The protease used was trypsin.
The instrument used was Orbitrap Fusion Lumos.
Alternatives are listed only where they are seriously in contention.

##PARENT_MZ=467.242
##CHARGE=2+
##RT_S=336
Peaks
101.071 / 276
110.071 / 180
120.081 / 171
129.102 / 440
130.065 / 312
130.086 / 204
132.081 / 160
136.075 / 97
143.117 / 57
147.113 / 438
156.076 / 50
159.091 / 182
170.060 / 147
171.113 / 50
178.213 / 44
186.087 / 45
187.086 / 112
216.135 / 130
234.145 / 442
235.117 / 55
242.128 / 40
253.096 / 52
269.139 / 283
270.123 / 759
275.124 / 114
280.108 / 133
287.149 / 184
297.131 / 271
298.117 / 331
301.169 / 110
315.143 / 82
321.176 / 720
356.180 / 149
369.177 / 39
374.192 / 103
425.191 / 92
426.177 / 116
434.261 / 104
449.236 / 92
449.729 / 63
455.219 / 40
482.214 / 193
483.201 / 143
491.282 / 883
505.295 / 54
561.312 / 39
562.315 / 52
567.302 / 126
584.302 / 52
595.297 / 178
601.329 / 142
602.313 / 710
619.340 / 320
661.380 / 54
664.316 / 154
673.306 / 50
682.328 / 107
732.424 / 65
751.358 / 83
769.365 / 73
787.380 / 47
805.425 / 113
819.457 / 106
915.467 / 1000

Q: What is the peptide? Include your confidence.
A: QWQGLSSK (0.99)

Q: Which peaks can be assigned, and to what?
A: 491.282 y5, 321.176 y3, 602.313 y6-NH3, 234.145 y2, 129.102 y1-H2O, 147.113 y1, 298.117 b2-NH3, 619.340 y6, 101.071 a1, 297.131 b2-H2O, 130.086 y1-NH3, 482.214 b4-H2O, 287.149 a2, 159.091 W immonium, 595.297 b5-H2O, 483.201 b4-NH3, 601.329 y6-H2O, 216.135 y2-H2O, 426.177 b3-NH3, 805.425 y7, 301.169 y6-H2O²⁺, 682.328 b6-H2O, 434.261 y4, 425.191 b3-H2O, 315.143 b2, 769.365 b7-H2O, 143.117 int(GL-CO), 171.113 int(GL), 787.380 b7, 186.087 int(QG)

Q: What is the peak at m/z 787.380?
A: The identity of the m/z 787.380 peak is b7: the first 7 residues (QWQGLSS), charge 1+.

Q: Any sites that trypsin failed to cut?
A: None.

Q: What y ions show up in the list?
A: y1, y2, y3, y4, y5, y6 and y7.

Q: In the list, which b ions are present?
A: b2 and b7.